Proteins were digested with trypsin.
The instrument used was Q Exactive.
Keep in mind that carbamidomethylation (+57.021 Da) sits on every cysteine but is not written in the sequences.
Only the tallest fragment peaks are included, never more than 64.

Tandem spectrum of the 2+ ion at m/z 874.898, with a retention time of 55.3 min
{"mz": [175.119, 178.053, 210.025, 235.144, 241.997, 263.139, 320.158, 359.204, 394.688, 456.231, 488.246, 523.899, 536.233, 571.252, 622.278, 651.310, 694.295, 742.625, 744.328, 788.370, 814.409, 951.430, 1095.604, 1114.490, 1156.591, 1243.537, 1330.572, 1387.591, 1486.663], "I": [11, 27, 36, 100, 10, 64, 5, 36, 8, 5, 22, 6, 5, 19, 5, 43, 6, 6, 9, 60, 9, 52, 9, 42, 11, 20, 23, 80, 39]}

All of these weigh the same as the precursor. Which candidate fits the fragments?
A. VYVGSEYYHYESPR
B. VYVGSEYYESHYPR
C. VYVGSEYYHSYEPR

A
In terms of matched b and y ions, the counts are 14 for A, 11 for B and 12 for C.

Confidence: confident, 99%
Fragment assignments:
y(1)	175.119
a(2)	235.144
b(2)	263.139
int. YVG	320.158
y(3)	359.204
y(4)	488.246
y(9)^2+	622.278
y(5)	651.310
y(11)^2+	694.295
y(6)	788.370
y(7)	951.430
y(8)	1114.490
y(9)	1243.537
y(10)	1330.572
y(11)	1387.591
y(12)	1486.663